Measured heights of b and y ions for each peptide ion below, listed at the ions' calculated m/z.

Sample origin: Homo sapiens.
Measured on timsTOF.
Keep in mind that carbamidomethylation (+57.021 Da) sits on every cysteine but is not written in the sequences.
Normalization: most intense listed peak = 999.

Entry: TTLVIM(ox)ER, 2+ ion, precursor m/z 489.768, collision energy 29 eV
{451.197, 260} = y3+; {564.281, 999} = y4+; {663.349, 514} = y5+; {675.375, 396} = b6+; {776.433, 407} = y6+; {804.417, 161} = b7+;
{877.481, 228} = y7+

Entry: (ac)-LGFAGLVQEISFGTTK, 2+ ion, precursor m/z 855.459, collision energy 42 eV
{349.208, 194} = y3+; {360.192, 273} = b3+; {406.230, 91} = y4+; {431.229, 311} = b4+; {488.250, 999} = b5+; {553.298, 151} = y5+;
{601.334, 181} = b6+; {640.330, 114} = y6+; {700.403, 198} = b7+; {753.414, 139} = y7+; {882.457, 165} = y8+; {957.504, 61} = b9+;
{1010.515, 141} = y9+; {1070.588, 66} = b10+; {1109.584, 168} = y10+; {1157.620, 87} = b11+; {1222.668, 42} = y11+; {1279.689, 54} = y12+;
{1350.726, 50} = y13+

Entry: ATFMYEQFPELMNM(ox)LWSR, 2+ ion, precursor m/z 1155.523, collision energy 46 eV
{451.201, 694} = b4+; {561.314, 574} = y4+; {614.264, 481} = b5+; {708.350, 481} = y5+; {743.307, 462} = b6+; {822.393, 537} = y6+;
{871.365, 462} = b7+; {953.433, 342} = y7+; {1018.434, 537} = b8+; {1292.613, 287} = y10+; {1439.681, 999} = y11+; {1696.782, 527} = y13+

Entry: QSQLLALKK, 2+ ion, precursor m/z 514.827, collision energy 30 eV
{275.208, 619} = y2+; {344.156, 709} = b3+; {388.292, 420} = y3+; {457.241, 405} = b4+; {459.329, 999} = y4+; {570.325, 210} = b5+;
{572.413, 794} = y5+; {641.362, 420} = b6+; {685.497, 345} = y6+; {754.446, 370} = b7+; {813.556, 809} = y7+; {882.541, 325} = b8+;
{900.588, 355} = y8+

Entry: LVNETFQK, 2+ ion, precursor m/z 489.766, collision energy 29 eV
{327.203, 278} = b3+; {422.240, 505} = y3+; {456.245, 119} = b4+; {523.287, 335} = y4+; {652.330, 400} = y5+; {704.361, 105} = b6+;
{766.373, 999} = y6+; {865.441, 657} = y7+

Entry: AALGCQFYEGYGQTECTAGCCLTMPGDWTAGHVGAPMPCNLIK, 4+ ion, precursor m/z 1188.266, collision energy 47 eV
{473.218, 200} = b5+; {601.276, 220} = b6+; {744.407, 215} = y6+; {748.345, 169} = b7+; {783.400, 522} = y15++; {911.408, 256} = b8+;
{1010.990, 999} = y19++; {1040.451, 205} = b9+; {1076.510, 502} = y20++; {1127.034, 266} = y21++; {1183.576, 338} = y22++; {1260.535, 768} = b11+;
{1263.592, 292} = y23++; {1317.557, 400} = b12+; {1343.607, 415} = y24++; {1372.118, 420} = y25++; {1538.175, 333} = y28++; {1565.793, 241} = y15+